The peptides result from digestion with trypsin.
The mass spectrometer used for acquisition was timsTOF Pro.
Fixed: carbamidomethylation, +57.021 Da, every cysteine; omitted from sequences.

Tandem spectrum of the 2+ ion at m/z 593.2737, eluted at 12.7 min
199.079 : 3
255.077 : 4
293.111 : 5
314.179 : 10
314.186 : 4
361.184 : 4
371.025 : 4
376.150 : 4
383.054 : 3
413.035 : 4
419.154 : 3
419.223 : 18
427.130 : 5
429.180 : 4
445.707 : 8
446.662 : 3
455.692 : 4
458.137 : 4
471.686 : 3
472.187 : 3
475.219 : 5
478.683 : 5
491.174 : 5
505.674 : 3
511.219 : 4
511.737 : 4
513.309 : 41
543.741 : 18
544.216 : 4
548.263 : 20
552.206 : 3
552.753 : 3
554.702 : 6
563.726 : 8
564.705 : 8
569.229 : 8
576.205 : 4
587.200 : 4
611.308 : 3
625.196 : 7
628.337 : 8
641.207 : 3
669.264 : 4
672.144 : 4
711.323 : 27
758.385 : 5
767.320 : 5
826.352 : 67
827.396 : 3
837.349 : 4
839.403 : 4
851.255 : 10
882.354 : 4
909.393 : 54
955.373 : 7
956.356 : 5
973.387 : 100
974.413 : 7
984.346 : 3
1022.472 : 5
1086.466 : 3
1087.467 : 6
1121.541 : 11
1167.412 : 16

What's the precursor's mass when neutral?
By the relation M = (m/z − 1.00728) × 2, M is 1184.533 Da.

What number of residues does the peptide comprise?
A total of 10 residues.

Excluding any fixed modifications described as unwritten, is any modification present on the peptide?
Yes, report oxidation on M3.

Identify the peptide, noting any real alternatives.
- VIM[Oxidation]DYESQGK: very high, 99%

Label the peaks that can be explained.
y8: 973.387
y7: 826.352
y8-CH4SO: 909.393
y6: 711.323
y5: 548.263
y4: 419.223
y9^2: 543.741
y3-H2O: 314.179
y8-H2O: 955.373
internal YE: 293.111
y8-NH3: 956.356
b4: 475.219
y9-CH4SO: 1022.472
b6: 767.320
y8-NH3^2: 478.683
internal IM[Oxidation]D: 376.150
y9-CH4SO^2: 511.737
y9: 1086.466

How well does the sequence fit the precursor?
From the calculated m/z, 593.2764, an error of -4.6 ppm follows.

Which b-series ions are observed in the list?
b4 and b6.

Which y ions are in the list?
y4, y5, y6, y7, y8 and y9.